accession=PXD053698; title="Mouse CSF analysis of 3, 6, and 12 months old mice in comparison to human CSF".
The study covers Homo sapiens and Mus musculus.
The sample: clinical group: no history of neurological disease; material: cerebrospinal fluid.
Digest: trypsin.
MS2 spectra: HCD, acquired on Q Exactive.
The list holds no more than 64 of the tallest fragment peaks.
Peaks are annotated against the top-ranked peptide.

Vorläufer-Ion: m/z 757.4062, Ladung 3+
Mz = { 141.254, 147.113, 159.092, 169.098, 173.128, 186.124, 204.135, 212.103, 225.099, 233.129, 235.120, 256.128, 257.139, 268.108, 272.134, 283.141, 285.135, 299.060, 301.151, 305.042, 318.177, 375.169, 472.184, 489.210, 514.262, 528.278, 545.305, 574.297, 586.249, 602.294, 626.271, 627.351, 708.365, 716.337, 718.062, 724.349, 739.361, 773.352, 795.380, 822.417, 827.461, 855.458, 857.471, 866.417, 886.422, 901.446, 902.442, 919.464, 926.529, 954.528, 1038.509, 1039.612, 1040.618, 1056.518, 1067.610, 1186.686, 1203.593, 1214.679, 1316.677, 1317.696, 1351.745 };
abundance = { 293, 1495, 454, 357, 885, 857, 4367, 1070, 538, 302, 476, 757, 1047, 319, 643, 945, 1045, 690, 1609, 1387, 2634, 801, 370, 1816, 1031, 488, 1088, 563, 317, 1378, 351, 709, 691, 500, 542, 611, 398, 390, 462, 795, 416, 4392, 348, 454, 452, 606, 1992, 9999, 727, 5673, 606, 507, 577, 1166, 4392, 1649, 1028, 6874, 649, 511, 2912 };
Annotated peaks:
| m/z | ion |
|---|---|
| 147.113 | y1+ +K |
| 204.135 | y2+ +G |
| 318.177 | y3+ +N |
| 545.305 | y5+ +NI |
| 708.365 | y6+ +Y |
| 822.417 | y7+ +N |
| 919.464 | y8+ +P |
| 1056.518 | y9+ +H |
| 1203.593 | y10+ +F |
| 602.294 | y10++ |
| 1316.677 | y11+ +L |
| 272.134 | b2+ +RD |
| 514.262 | b4+ +LE |
| 627.351 | b5+ +I |
| 855.458 | b7+ +EV |
| 954.528 | b8+ +V |
| 1067.610 | b9+ +L |
| 1214.679 | b10+ +F |
| 1351.745 | b11+ +H |
| 186.124 | y2-H2O+ |
| 301.151 | y3-NH3+ |
| 528.278 | y5-NH3+ |
| 902.442 | y8-NH3+ |
| 739.361 | b6-NH3+ |
| 827.461 | a7+ |
| 926.529 | a8+ |
| 1039.612 | a9+ |
| 1186.686 | a10+ |
| 212.103 | internal PN |
| 235.120 | internal HP |
| 257.139 | internal FH-CO |
| 285.135 | internal FH |
| 375.169 | internal PNY |
| 489.210 | internal PNYN |
| 716.337 | internal PNYNIN |
| 1040.618 | a9+ isotope |
Candidate: RDLEIEVVLFHPNYNINGK
Estimated probability: 0.99
Modifications: none
Elemental formula: C103H160N28O30
Calculated mass: 2269.1855 Da
Error: +5.0 ppm
Bond coverage: 14 of 18
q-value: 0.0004
Species: Homo sapiens
Residues the ladder does not order: R1-D2, L3-E4, E6-V7, N15-I16